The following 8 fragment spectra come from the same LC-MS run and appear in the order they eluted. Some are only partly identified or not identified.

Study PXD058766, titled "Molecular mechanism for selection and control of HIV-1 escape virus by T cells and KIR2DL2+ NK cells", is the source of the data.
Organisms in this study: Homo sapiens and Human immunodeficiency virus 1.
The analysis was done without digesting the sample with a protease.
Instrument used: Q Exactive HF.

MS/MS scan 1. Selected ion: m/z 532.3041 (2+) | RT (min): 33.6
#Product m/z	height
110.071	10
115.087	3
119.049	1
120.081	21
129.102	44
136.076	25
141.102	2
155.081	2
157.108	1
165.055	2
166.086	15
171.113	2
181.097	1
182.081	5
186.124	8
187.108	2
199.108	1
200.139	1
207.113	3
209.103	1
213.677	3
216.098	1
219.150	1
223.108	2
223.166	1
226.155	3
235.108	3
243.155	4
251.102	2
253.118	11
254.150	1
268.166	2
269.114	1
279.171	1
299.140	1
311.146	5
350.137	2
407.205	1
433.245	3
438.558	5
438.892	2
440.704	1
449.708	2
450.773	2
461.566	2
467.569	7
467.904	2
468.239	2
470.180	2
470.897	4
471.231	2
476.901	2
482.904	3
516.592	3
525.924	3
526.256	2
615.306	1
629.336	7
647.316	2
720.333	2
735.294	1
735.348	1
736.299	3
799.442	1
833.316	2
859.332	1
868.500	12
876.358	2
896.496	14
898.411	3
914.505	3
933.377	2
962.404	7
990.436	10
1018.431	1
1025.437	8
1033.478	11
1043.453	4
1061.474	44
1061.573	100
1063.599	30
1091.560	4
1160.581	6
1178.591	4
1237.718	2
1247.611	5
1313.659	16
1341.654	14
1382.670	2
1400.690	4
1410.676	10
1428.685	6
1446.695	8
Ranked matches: not identified
Neutral mass: 1062.594 Da

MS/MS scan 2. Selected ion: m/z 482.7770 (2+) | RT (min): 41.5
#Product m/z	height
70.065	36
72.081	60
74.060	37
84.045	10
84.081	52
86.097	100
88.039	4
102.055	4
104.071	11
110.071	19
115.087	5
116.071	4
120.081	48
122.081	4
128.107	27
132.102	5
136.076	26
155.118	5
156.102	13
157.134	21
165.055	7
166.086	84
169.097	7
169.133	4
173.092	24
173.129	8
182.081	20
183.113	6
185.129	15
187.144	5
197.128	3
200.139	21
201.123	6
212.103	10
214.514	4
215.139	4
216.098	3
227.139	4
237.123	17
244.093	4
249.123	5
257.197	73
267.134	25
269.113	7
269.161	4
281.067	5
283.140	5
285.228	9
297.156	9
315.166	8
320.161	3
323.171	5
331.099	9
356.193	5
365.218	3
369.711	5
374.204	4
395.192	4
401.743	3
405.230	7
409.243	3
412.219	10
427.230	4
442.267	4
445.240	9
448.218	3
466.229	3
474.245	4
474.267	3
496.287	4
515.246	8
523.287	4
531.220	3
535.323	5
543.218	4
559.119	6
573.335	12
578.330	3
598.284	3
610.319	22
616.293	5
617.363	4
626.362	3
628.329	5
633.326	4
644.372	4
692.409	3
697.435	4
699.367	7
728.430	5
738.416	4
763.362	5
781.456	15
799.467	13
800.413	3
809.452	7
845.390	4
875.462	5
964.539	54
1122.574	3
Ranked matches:
- SLTQGLKAF, probability 75%
Neutral mass: 963.539 Da
Marked peaks:
74.060 Imm-T
84.045 Imm-Q-17
84.081 Imm-K-17
86.097 Imm-L/I
120.081 Imm-F
166.086 y1
173.129 a2
183.113 b2-18
201.123 b2
237.123 y2
365.218 y3
374.204 y7-17(2+)
412.219 b4-18
474.267 precursor-17(2+)
535.323 y5
728.430 b7
781.456 b8-18
799.467 b8
964.539 precursor

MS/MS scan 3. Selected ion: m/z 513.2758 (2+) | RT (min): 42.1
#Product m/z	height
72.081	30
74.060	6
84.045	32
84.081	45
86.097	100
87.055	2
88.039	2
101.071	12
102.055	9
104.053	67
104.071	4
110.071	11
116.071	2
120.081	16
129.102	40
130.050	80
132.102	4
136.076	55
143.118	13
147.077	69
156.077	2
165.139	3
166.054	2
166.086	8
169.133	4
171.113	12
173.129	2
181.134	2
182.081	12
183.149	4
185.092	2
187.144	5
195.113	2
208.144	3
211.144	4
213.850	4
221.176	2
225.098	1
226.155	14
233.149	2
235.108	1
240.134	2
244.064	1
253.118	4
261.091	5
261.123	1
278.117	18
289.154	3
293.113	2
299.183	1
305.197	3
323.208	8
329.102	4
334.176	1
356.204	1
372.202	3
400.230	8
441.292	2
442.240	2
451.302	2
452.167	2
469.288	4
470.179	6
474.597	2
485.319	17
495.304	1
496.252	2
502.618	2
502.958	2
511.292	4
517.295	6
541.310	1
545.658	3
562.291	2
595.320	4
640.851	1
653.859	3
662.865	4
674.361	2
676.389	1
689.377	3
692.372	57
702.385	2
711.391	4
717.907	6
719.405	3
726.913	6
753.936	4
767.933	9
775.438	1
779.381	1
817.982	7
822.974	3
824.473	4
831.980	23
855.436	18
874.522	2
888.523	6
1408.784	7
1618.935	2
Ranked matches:
- AVYPVRSAY, probability 95%
Matched intensity: 21%; Cleavages seen: 6 of 8; Neutral mass: 1024.537 Da
Marked peaks:
72.081 Imm-V
136.076 Imm-Y
143.118 a2
171.113 b2
182.081 y1
235.108 y2-18
253.118 y2
289.154 y5-18(2+)
334.176 b3
496.252 y4
595.320 y5
674.361 y6-18
692.372 y6
855.436 y7

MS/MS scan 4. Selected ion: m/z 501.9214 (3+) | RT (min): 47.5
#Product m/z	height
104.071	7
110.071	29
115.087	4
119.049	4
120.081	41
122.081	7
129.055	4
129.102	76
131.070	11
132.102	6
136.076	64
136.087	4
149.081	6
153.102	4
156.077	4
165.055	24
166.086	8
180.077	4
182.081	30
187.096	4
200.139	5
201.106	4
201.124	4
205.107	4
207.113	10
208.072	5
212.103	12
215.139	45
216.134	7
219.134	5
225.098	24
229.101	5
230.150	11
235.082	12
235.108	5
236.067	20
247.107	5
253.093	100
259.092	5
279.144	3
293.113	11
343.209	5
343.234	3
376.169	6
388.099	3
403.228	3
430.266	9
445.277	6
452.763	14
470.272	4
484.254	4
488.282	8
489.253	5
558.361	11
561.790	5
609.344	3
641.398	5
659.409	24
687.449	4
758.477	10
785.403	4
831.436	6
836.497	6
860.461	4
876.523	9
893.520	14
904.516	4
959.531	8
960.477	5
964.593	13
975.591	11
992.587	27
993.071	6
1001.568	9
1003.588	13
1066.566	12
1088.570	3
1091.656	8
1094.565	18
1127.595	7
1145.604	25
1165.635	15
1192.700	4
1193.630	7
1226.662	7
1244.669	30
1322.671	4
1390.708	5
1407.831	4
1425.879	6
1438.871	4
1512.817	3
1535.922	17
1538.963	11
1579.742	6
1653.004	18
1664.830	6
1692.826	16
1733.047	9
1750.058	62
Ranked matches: unidentified
Neutral mass: 1502.742 Da
Several fragments fit a peptide of similar m/z: DHPNIIRLEGVVTKSKPV (4+, m/z 501.29): y2 215.139, b2 253.093, y3 343.234, y4 430.266, y5 558.361, y6 659.409, y7 758.477, b10 1145.604, b11 1244.669, y13 1425.879, y14 1538.963, y15 1653.004, y16 1750.058

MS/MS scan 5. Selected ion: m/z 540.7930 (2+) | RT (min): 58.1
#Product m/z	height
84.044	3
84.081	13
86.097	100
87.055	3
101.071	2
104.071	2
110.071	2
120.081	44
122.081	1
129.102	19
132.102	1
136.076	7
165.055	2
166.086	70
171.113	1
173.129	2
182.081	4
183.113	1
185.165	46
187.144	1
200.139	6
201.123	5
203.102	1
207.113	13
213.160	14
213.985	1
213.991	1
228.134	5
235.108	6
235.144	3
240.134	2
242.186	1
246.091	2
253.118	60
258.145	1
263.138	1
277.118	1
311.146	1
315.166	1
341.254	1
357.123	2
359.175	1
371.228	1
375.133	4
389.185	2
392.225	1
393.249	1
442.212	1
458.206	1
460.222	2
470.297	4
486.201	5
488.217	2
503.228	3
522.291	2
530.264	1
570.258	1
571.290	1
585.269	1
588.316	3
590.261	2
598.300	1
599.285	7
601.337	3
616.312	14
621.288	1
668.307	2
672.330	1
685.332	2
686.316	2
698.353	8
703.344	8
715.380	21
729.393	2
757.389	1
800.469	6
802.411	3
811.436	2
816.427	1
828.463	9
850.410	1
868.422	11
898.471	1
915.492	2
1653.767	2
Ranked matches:
- VIKEMNISF, probability 98%
Matched intensity: 78%; Cleavages seen: 7 of 8; Neutral mass: 1079.571 Da
Marked peaks:
84.044 Imm-E-18
84.081 Imm-K-17
86.097 Imm-L/I
87.055 Imm-N
120.081 Imm-F
166.086 y1
173.129 internal IS-28
183.113 internal IS-18
185.165 a2
200.139 internal NI-28
201.123 internal IS
213.160 b2
228.134 internal NI
235.108 y2-18
240.134 internal KE-18
242.186 internal IK
246.091 internal MN
253.118 y2
258.145 internal KE
315.166 internal NIS
341.254 b3
357.123 internal EMN-18
359.175 internal MNI
371.228 internal IKE
375.133 internal EMN
389.185 internal KEM
470.297 b4
488.217 internal EMNI
503.228 internal KEMN
601.337 b5
698.353 b6-17
715.380 b6
800.469 a7
811.436 b7-17
828.463 b7
850.410 y7-18
868.422 y7
898.471 b8-17
915.492 b8

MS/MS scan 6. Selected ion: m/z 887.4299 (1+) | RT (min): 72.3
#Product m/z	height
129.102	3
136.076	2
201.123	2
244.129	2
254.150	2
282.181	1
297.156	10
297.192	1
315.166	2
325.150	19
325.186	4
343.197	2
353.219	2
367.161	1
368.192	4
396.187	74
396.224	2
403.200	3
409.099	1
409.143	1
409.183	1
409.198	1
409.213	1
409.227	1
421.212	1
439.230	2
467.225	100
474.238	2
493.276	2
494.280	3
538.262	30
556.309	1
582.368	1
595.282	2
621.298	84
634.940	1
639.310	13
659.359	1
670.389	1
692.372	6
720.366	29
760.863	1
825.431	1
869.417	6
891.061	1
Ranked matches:
- (pyro)-QAAAAAATVM, probability 95%
Matched intensity: 89%; Cleavages seen: 5 of 9; Neutral mass: 886.423 Da
Marked peaks:
201.123 internal TV
244.129 internal AAT
297.156 a4
315.166 internal AAAT
325.150 b4
343.197 internal AATV
368.192 a5
396.187 b5
403.200 y4-18
421.212 y4
439.230 a6
467.225 b6
474.238 y5-18
538.262 b7
621.298 b8-18
639.310 b8
720.366 b9-18
869.417 precursor-18

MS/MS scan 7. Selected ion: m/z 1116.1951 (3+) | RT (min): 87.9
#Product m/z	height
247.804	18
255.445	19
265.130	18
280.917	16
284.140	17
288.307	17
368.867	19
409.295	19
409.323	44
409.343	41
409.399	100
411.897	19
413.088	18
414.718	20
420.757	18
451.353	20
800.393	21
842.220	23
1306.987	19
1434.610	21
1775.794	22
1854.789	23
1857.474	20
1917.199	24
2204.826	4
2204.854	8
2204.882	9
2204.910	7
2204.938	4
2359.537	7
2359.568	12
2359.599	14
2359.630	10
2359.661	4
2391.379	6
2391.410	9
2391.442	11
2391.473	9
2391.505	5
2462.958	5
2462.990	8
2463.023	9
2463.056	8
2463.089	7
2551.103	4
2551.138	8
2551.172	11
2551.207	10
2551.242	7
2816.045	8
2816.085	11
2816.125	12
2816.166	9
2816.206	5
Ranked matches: no confident match
Neutral mass: 3345.563 Da

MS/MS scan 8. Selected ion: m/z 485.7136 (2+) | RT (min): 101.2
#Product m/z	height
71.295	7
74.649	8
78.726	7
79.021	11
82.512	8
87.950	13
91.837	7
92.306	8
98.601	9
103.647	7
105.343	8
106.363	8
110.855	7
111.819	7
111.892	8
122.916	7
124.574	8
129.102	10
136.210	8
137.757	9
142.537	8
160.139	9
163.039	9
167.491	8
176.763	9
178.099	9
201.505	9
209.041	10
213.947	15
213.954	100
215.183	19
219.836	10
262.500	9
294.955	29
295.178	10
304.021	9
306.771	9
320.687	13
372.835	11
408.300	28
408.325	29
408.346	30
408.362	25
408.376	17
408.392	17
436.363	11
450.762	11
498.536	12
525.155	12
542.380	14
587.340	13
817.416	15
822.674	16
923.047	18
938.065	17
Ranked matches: not identified
Neutral mass: 969.413 Da